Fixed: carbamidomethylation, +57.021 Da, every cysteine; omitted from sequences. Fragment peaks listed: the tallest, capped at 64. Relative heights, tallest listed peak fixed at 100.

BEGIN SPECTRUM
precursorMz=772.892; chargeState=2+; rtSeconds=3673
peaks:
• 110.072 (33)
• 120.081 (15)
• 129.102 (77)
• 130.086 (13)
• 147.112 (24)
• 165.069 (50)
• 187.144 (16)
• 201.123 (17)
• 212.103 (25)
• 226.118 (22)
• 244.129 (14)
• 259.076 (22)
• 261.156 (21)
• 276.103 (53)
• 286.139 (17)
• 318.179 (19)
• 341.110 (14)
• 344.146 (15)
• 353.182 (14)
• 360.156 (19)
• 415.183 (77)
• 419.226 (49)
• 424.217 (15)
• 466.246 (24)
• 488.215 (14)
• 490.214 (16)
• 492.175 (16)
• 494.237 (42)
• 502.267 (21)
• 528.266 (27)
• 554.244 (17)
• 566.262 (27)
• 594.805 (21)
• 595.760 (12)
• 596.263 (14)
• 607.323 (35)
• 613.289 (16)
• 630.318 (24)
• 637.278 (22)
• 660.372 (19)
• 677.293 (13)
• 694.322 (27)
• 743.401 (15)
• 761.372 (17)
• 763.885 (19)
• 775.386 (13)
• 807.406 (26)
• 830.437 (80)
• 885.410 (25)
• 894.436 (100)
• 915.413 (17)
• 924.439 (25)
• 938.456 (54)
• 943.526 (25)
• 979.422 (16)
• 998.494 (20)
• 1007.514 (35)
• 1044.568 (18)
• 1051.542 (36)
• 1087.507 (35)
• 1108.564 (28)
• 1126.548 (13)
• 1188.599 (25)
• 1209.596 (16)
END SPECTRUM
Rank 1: GDIAHIYDIQTGNK
Estimated confidence: 99%
Other contenders: none close
Molecular formula: C67H105N19O23; Theoretical neutral mass: 1543.7631 Da; Explained intensity: 37%; Protein match: DDB1- and CUL4-associated factor 1 (DCAF1, Q9Y4B6); Location: 1197-1210; Measured neutral mass: 1543.769 Da
Ion assignments: 110.072 imm H; 129.102 y1-H2O; 130.086 y1-NH3; 147.112 y1; 244.129 y2-NH3; 261.156 y2; 286.139 b3; 318.179 y3; 419.226 y4; 494.237 b5; 594.805 y10^2+; 607.323 b6; 630.318 y11^2+; 660.372 y6; 763.885 prec-H2O^2+; 775.386 y7; 885.410 b8; 938.456 y8; 998.494 b9; 1051.542 y9; 1126.548 b10; 1188.599 y10; 1209.596 b11-H2O

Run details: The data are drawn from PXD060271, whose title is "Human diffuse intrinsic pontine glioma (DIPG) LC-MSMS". Sample origin: Homo sapiens. The sample was digested using trypsin. Acquisition: HCD on Q Exactive HF.